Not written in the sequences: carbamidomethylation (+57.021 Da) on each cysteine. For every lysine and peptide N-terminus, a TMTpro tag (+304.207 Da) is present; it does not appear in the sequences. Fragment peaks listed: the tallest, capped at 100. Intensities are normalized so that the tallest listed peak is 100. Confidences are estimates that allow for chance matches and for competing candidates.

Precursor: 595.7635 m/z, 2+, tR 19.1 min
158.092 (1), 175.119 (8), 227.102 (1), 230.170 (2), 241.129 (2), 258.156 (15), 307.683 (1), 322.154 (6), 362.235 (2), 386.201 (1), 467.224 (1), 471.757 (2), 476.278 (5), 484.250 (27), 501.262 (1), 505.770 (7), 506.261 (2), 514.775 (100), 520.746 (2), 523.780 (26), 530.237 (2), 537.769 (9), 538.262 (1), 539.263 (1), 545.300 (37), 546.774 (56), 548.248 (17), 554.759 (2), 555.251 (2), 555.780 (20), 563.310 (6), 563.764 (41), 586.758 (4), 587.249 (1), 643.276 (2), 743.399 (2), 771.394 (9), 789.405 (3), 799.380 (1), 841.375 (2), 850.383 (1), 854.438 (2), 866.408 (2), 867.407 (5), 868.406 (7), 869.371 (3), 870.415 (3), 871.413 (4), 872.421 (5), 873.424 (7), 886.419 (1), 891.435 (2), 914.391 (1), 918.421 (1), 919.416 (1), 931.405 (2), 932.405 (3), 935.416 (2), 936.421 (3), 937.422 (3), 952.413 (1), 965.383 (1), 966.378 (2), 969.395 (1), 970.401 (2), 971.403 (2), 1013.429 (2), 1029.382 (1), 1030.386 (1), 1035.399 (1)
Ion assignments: 175.119 (y1 +R) | 322.154 (y2 +M(ox)) | 548.248 (y4 +PE) | 362.235 (b1 +G) | 476.278 (b2 +N) | 643.276 (b3 +S(ph)) | 869.371 (b5 +PE) | 158.092 (y1-NH3) | 258.156 (y2-CH4SO) | 484.250 (y4-CH4SO) | 530.237 (y4-H2O) | 545.300 (b3-H3PO4) | 771.394 (b5-H3PO4) | 918.421 (b6-H3PO4) | 952.413 (b6-CH4SO) | 841.375 (a5) | 546.774 (p-H3PO4++) | 563.764 (p-CH4SO++) | 586.758 (p-H2O++) | 587.249 (p-NH3++) | 919.416 (b6-H3PO4 isotope)
Matches:
- GNS(ph)PEM(ox)R (99%)
Modifications: phosphorylation on S3 and oxidation on M6 | Error: +0.1 ppm | Share of listed intensity explained: 48% | Bonds covered: 5 of 6 | Neutral mass: 1189.512 Da | Residues the ladder does not order: P4-E5

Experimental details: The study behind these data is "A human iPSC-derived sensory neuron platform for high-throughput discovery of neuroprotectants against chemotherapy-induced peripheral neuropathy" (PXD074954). The specimen is from Homo sapiens. Recorded for this sample: run type: fraction series; extract: Fe-NTA phosphopeptide enrichment; fraction: 8. The digesting enzyme was trypsin. Instrument and fragmentation method: Orbitrap Ascend, HCD.